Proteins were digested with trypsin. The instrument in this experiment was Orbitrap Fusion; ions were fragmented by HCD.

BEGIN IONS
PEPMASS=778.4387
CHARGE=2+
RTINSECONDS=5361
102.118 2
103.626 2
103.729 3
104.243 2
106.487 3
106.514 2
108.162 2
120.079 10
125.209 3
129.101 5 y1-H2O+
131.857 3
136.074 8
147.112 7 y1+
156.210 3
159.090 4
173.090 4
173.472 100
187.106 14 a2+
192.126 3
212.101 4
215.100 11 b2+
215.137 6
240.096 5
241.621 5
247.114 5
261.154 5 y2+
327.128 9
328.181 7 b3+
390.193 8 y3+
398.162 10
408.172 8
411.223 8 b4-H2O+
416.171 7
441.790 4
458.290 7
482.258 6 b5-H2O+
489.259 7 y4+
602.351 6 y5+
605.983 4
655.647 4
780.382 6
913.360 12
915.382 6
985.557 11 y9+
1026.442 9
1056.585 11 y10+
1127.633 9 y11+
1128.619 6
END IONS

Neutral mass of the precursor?
1554.863 Da, the result of (m/z minus 1.00728) times 2.

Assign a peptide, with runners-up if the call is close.
DVLTAAGLNVLVENK (prob. 0.99)

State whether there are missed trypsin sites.
Zero missed sites.

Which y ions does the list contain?
y1, y2, y3, y4, y5, y9, y10 and y11.

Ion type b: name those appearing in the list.
b2 and b3.